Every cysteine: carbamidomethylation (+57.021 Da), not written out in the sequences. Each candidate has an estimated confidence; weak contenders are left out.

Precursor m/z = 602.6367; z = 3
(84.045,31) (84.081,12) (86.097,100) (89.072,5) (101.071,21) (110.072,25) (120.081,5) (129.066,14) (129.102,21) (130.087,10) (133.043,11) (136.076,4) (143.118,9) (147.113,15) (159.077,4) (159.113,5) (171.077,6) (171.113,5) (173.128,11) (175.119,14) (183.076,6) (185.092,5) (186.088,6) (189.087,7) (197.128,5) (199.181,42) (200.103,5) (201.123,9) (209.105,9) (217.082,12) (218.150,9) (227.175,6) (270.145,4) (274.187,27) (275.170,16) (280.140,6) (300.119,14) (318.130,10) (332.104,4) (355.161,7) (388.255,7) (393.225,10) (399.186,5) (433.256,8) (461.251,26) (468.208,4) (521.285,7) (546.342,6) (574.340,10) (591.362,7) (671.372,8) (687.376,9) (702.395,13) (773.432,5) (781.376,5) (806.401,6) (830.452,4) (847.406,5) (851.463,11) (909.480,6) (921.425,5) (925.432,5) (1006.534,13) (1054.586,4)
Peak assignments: 84.045 imm. Q-NH3; 86.097 imm. L/I; 101.071 imm. Q; 110.072 imm. H; 120.081 imm. F; 175.119 y(1); 209.105 b(2); 274.187 y(2); 280.140 b(3); 393.225 b(4); 521.285 b(5); 781.376 y(7); 925.432 y(9)
ID: HAALQTTSAGSGSFTDVR - probable, 90%
Molecular formula: C75H120N24O28; Calculated mass: 1804.8704 Da; Precursor mass error: +9.9 ppm; Intensity explained: 36%; Bond coverage: 8 of 17; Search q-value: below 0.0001; Taxon: Felis catus

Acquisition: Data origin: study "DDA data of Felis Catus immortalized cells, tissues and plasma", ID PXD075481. The biological source of the sample is Felis catus. The sample: material: brain tissue; health: healthy. Protein cleavage by trypsin. MS/MS on Q Exactive HF, fragmentation by HCD.